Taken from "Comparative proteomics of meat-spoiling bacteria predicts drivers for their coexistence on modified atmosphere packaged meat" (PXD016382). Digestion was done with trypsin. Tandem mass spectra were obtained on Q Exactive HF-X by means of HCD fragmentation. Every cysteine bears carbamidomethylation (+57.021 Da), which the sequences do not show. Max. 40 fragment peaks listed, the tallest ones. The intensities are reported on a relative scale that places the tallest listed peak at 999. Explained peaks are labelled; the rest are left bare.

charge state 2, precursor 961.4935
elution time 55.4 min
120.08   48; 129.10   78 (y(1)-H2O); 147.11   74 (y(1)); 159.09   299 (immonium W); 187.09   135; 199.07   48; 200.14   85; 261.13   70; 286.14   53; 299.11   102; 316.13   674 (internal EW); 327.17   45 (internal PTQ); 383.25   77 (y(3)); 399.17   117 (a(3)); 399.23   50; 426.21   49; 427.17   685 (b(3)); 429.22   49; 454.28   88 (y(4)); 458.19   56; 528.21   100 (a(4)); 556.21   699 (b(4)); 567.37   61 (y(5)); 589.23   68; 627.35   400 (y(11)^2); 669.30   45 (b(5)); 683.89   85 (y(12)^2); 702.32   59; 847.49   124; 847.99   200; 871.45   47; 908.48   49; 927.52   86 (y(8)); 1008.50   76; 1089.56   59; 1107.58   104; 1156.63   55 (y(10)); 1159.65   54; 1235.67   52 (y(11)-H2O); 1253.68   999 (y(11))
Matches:
1. (-17.03)-QEWEIPTQTCVLAHVK, 0.99
Chemical formula: C86H132N22O26S | Bonds covered: 9 of 15 | Protein: Ethanolamine ammonia-lyase large subunit (eutB, A0AAW9JR96) | Taxon: Carnobacterium maltaromaticum | Order not fixed by the main ion series: Q1-W3, T7-Q8, T9-V11, H14-V15